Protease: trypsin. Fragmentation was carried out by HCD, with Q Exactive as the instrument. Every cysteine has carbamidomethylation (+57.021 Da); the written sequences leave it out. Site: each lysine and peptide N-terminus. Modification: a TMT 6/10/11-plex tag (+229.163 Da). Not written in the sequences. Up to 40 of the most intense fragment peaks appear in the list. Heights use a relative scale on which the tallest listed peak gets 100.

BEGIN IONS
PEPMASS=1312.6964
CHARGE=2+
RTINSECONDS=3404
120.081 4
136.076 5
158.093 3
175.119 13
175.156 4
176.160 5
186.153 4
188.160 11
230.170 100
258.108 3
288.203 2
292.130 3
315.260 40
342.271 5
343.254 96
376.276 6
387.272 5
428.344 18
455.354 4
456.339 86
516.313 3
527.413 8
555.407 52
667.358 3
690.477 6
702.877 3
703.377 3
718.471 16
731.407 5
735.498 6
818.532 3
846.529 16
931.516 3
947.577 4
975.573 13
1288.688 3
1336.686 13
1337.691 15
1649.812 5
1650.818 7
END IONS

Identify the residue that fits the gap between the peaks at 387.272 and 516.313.
The distance between the peaks is 129.041, which fits the residue mass of glutamate (E), 129.043.

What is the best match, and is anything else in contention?
LIVYQEPTDGNSFSLSQEVLR (confidence 99%)

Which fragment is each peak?
175.12 [y1], 288.20 [y2], 387.27 [y3], 516.31 [y4], 731.41 [y6], 931.52 [y8], 1336.69 [y12], 1649.81 [y15], 343.25 [b1], 456.34 [b2], 555.41 [b3], 718.47 [b4], 846.53 [b5], 975.57 [b6], 1288.69 [b9], 158.09 [y1-NH3], 315.26 [a1], 428.34 [a2], 527.41 [a3], 690.48 [a4], 818.53 [a5], 947.58 [a6], 258.11 [internal QE], 292.13 [internal YQ], 120.08 [imm(F)], 136.08 [imm(Y)], 230.17 [intact tag], 1337.69 [y12 isotope], 1650.82 [y15 isotope]

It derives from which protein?
Stimulator of interferon genes protein (Sting1, Q3TBT3), residues 310 to 330.